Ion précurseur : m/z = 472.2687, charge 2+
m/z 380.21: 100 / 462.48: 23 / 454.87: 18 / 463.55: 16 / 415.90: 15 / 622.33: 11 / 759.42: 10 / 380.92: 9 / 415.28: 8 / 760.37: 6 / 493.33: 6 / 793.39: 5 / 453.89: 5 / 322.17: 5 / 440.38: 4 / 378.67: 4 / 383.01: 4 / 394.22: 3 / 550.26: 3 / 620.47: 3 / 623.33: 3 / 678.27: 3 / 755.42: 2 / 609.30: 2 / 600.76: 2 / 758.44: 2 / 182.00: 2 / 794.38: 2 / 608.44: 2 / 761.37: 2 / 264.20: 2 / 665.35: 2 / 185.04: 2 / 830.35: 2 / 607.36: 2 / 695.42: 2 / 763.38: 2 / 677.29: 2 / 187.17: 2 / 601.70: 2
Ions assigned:
394.22	y3
493.33	y4
622.33	y5
759.42	y6
380.21	y6^2
415.90	y7^2
322.17	b3
550.26	b5
607.36	b6
793.39	b7
623.33	y5 isotope
794.38	b7 isotope
Best candidate: LAHEVGWK(+4.03)
Confidence in the match: 99%
Also possible: -
Molecular formula: C44H62[2H]4N12O11
Theoretical neutral mass: 942.5225 Da
Error: +0.4 ppm
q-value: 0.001
Protein: Large ribosomal subunit protein uL13 (RPL13A, P40429)

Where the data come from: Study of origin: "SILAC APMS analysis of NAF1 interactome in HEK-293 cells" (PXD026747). Species: Homo sapiens. Recorded for this sample: strain: Flp-In T-REx 293; material: cells; time: 3 h induction. The peptides come from proteins digested with trypsin. The instrument was LTQ Orbitrap Elite. Fragments were measured at unit resolution, so match them within 0.5 m/z.